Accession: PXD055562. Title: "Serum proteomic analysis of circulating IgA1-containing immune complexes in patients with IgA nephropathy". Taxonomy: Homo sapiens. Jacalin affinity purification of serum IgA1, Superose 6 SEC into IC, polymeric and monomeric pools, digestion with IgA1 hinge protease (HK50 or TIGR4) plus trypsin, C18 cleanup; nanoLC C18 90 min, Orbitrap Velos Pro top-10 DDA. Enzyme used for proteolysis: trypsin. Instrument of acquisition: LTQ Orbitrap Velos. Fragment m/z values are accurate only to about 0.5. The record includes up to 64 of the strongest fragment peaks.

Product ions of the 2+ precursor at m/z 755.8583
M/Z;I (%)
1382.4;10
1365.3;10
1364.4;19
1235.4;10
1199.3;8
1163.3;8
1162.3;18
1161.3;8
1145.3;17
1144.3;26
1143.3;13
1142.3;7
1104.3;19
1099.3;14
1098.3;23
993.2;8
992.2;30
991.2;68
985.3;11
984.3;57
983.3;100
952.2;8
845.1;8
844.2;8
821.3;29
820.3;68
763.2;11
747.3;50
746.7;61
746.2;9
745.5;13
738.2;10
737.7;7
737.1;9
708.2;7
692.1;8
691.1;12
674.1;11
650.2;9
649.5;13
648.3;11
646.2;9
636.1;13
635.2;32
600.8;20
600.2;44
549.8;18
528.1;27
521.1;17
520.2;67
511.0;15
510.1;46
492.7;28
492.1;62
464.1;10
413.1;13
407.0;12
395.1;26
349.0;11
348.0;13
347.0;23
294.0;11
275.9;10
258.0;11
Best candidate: SGREEQSSDAGLFK (medium)
Marked peaks: 294.0 (y2) | 407.0 (y3) | 413.1 (b4-NH3 or y8++) | 464.1 (y4) | 650.2 (y6) | 737.7 (y7) | 746.7 (precursor-H2O++) | 844.2 (b8-NH3) | 1104.3 (b11)